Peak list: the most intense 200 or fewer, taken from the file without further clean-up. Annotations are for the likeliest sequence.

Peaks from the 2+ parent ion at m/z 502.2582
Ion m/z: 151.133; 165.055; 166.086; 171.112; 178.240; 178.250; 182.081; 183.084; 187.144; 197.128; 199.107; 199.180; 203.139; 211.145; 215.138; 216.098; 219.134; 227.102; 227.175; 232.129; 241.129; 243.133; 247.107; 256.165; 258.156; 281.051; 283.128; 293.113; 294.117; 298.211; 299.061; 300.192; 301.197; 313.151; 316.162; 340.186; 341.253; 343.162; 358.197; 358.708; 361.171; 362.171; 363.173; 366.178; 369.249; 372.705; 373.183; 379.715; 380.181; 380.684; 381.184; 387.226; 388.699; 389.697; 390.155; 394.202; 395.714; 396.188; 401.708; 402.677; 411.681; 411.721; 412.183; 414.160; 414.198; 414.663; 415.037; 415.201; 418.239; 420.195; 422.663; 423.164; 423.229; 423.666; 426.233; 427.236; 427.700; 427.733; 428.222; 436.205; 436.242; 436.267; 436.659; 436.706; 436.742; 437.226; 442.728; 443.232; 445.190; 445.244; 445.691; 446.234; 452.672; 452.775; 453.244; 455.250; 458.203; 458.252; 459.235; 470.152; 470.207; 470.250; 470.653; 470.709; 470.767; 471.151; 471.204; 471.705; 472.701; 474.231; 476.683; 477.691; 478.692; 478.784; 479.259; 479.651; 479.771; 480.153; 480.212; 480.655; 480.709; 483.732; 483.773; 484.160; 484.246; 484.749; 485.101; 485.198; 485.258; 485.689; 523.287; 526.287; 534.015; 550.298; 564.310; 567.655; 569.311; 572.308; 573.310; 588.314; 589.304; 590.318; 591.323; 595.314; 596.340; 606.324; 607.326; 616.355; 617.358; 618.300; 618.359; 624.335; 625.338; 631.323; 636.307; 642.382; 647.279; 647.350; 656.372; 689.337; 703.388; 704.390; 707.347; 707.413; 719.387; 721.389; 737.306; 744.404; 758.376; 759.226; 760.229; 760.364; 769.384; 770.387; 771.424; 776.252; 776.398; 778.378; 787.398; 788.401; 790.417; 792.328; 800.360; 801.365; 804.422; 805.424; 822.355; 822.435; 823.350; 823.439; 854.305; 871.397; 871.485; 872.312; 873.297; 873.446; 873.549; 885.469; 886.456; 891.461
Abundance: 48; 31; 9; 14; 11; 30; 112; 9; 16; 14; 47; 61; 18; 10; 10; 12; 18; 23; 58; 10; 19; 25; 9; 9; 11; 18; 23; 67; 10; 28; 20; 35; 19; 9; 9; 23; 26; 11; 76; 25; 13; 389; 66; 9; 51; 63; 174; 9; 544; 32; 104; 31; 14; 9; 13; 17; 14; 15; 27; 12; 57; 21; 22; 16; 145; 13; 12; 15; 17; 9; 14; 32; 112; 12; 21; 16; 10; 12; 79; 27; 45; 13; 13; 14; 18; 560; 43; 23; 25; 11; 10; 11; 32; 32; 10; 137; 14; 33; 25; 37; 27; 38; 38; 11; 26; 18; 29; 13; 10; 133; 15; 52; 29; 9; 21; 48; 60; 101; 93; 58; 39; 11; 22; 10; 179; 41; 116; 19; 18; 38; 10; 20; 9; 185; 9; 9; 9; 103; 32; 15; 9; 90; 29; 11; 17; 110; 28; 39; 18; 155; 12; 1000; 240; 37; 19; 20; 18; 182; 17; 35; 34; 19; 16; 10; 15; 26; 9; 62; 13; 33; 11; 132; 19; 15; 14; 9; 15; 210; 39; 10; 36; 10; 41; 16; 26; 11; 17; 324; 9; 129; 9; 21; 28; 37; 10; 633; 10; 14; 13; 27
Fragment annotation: 182.081 -> y1 | 283.128 -> y2 | 380.181 -> y3 | 590.318 -> y5 | 199.107 -> b2 | 414.198 -> b4 | 624.335 -> b6 | 721.389 -> b7 | 822.435 -> b8 | 362.171 -> y3-H2O | 572.308 -> y5-H2O | 787.398 -> y7-H2O | 396.188 -> b4-H2O | 606.324 -> b6-H2O | 804.422 -> b8-H2O | 171.112 -> a2 | 596.340 -> a6 | 313.151 -> PSQ internal | 426.233 -> SQPL internal | 523.287 -> PSQPL internal | 183.084 -> y1 M+1 | 363.173 -> y3-H2O M+1 | 381.184 -> y3 M+1 | 415.201 -> b4 M+1 | 573.310 -> y5-H2O M+1 | 591.323 -> y5 M+1 | 607.326 -> b6-H2O M+1 | 625.338 -> b6 M+1 | 788.401 -> y7-H2O M+1 | 805.424 -> b8-H2O M+1 | 823.439 -> b8 M+1
Best match: TPSQPLPTY (confidence 99%)
Modifications: none
Formula: C46H70N10O15
Calculated mass: 1002.5022 Da
Error: -0.4 ppm
Explained intensity: 36%
Cleavages seen: 5 of 8
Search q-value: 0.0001
Source protein: E3 ubiquitin-protein ligase RNF213 (RNF213, Q63HN8)
Probable co-eluting peptide: LLDHAPPEI, 2+, precursor 502.77. Ions: 227.175 -> b2 | 358.197 -> y3 | 455.250 -> y4 | 479.259 -> b4 | 526.287 -> y5 | 550.298 -> b5 | 647.350 -> b6 | 744.404 -> b7 | 778.378 -> y7 | 873.446 -> b8 | 891.461 -> y8

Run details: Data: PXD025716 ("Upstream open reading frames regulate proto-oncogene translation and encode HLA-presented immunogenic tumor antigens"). The sample under study is from Homo sapiens. Recorded for this sample: material: CD34-enriched hematopoietic progenitor cells from mobilized blood; clinical group: benign (no hematological malignancy); extract: HLA class I peptides (W6/32 immunoaffinity); method: nano-LC-MS/MS, Orbitrap Fusion Lumos, CID, positive. The samples were not digested with a protease. MS/MS fragmentation: CID.